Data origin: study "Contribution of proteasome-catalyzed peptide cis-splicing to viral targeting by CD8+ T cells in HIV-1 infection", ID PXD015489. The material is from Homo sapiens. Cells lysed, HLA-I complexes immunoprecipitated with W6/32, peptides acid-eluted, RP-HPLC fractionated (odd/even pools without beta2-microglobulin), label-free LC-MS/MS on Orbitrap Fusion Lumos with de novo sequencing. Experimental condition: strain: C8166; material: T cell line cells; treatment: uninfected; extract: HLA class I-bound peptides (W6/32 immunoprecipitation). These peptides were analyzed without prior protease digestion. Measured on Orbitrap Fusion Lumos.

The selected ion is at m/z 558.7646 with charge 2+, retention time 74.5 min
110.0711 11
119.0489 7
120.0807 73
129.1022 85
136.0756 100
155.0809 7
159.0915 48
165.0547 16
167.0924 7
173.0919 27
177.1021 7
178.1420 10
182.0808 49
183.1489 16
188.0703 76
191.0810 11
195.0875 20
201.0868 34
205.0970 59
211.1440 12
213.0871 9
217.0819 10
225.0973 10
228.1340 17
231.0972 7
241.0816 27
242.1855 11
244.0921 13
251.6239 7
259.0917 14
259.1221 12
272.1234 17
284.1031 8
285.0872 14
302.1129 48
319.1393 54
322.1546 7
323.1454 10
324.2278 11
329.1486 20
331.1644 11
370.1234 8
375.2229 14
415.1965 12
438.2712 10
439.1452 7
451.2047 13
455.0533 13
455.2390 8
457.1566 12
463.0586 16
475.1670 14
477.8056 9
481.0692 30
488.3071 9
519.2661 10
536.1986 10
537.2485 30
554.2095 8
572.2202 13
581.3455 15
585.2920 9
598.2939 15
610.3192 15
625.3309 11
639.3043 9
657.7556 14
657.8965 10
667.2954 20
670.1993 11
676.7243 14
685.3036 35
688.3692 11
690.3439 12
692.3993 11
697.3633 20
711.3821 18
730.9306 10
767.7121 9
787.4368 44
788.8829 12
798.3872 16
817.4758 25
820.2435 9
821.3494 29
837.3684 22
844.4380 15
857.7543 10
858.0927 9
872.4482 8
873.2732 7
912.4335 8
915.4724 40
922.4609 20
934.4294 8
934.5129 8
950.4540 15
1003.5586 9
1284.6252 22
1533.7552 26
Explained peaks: y1 +W 205.0970, y2 +N 319.1393, b2 +EE 259.0917, b4 +ES 475.1670, b5 +P 572.2202, b6 +I 685.3036, b7 +I 798.3872, b8 +N 912.4335, y2-NH3 302.1129, y3-NH3 415.1965, y5-NH3 625.3309, y6-H2O 711.3821, b2-H2O 241.0816, b3-H2O 370.1234, b4-H2O 457.1566, b5-H2O 554.2095, b6-H2O 667.2954, a2 231.0972, internal-PII 324.2278, internal-PIIN 438.2712, imm(W) 159.0915
Shortlist:
1. EEESPIINW	very high
Precursor mass error: +1.0 ppm
Explained intensity: 24%
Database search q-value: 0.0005
Protein: Ubiquitin thioesterase ZRANB1 (ZRANB1, Q9UGI0)
Protein positions: 412-420
Organism: Homo sapiens
Neutral mass: 1115.515 Da
Residues whose order the peaks leave open: E3-S4